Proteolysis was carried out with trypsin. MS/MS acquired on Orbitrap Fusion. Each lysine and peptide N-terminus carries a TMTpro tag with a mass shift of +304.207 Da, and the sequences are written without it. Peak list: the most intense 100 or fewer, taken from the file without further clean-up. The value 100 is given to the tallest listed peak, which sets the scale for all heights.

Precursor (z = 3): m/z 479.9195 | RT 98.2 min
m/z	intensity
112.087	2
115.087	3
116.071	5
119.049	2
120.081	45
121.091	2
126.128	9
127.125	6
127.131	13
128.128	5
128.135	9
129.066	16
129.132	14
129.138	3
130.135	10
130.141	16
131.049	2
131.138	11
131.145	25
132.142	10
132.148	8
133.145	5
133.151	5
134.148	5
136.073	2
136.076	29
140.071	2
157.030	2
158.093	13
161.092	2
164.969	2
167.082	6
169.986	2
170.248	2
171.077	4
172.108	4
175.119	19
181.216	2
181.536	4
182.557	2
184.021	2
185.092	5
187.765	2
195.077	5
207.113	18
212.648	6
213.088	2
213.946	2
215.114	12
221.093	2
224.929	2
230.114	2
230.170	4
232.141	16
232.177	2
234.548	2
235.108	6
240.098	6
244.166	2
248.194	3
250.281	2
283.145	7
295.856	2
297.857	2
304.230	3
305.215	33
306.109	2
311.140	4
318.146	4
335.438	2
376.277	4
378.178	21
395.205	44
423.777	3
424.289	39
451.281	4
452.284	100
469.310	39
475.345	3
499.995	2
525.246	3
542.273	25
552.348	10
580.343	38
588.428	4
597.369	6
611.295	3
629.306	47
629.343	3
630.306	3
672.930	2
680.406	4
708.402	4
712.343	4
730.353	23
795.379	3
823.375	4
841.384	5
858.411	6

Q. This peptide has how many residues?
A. Residues: 9.

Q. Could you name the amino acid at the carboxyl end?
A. R = arginine.

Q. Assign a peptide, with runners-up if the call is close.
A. FQQTSFYGR
Posterior probability: 99%
Runners-up: none

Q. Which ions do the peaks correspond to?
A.
* 452.284 = b1
* 629.306 = y5
* 120.081 = imm(F)
* 395.205 = y3
* 424.289 = a1
* 580.343 = b2
* 305.215 = cleaved tag
* 136.076 = imm(Y)
* 131.145 = reporter ion
* 542.273 = y4
* 730.353 = y6
* 378.178 = y3-NH3
* 175.119 = y1
* 207.113 = int. SF-CO
* 130.141 = reporter ion
* 232.141 = y2
* 129.132 = reporter ion
* 158.093 = y1-NH3
* 127.131 = reporter ion
* 215.114 = y2-NH3
* 131.138 = reporter ion
* 130.135 = reporter ion
* 132.142 = reporter ion
* 552.348 = a2
* 126.128 = reporter ion
* 128.135 = reporter ion
* 132.148 = reporter ion
* 283.145 = int. FY-CO
* 858.411 = y7
* 235.108 = int. SF
* 127.125 = reporter ion
* 128.128 = reporter ion
* 134.148 = reporter ion
* 133.151 = reporter ion
* 133.145 = reporter ion
* 841.384 = y7-NH3
* 708.402 = b3
* 311.140 = int. FY
* 680.406 = a3
* 712.343 = y6-H2O
* 611.295 = y5-H2O
* 129.138 = reporter ion
* 525.246 = y4-NH3
* 630.306 = y5+i
* 221.093 = int. YG
* 112.087 = imm(R-NH3)
* 230.114 = int. QT